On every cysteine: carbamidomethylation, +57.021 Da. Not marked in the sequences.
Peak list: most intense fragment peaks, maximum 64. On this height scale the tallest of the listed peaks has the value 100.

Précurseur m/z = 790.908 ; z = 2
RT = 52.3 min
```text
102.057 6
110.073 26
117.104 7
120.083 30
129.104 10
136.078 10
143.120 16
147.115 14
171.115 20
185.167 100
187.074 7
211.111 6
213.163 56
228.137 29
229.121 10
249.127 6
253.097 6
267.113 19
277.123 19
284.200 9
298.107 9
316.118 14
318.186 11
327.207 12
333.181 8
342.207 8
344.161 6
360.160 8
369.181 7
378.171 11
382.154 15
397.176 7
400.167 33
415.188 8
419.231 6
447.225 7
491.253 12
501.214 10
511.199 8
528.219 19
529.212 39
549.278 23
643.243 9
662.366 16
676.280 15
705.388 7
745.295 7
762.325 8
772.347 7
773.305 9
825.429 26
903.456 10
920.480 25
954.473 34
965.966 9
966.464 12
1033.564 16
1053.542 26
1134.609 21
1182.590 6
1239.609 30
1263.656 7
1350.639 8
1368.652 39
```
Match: LVEGEVEYLCELK (tentative, 50%) / LVEGEVEYICELK (tentative, 50%)
The I/L forms fit the peaks equally well.
Neutral mass: 1579.801 Da
Matched peaks, taking the likeliest candidate:
102.057  Imm-E
129.104  y1-H2O
136.078  Imm-Y
147.115  y1
185.167  a2
213.163  b2
298.107  int EGE-H2O
316.118  int EGE
342.207  b3
415.188  int VEGE
549.278  y4
662.366  y5
825.429  y6
954.473  y7
1053.542  y8
1182.590  y9
1239.609  y10
1350.639  y11-H2O
1368.652  y11

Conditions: Recorded for this sample: material: bacterial cells; medium: meat simulation medium; time: exponential growth phase. Protease: trypsin. Spectra from Q Exactive HF-X, fragmentation method HCD.